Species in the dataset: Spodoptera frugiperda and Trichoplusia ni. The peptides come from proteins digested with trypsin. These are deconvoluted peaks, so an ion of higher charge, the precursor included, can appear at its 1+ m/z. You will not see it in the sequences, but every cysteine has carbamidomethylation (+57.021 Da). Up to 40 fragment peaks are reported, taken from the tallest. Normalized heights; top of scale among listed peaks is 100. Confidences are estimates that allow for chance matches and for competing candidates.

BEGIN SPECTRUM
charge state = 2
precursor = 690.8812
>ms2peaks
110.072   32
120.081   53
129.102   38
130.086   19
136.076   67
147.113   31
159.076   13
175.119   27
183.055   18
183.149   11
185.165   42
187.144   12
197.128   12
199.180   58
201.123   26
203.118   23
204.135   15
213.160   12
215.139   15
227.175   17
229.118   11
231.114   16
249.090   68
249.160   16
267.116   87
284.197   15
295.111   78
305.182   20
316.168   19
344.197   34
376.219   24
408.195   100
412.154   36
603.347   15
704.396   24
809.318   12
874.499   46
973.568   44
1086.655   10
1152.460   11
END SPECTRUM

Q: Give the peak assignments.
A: [(120.081, "immonium F"), (129.102, "y1-H2O"), (130.086, "y1-NH3"), (147.113, "y1"), (159.076, "internal-TG"), (185.165, "internal-IV-CO"), (187.144, "internal-LT-CO"), (197.128, "internal-LT-H2O"), (204.135, "y2"), (213.160, "internal-IV"), (215.139, "internal-LT"), (231.114, "b2-CH4SO"), (267.116, "a2"), (295.111, "b2"), (305.182, "y3"), (344.197, "b3-CH4SO"), (376.219, "y4"), (408.195, "b3"), (603.347, "y7"), (704.396, "y8"), (874.499, "y10"), (973.568, "y11"), (1086.655, "y12")]

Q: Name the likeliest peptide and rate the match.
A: M(+15.99)FIVGLTGGLATGK (almost certain)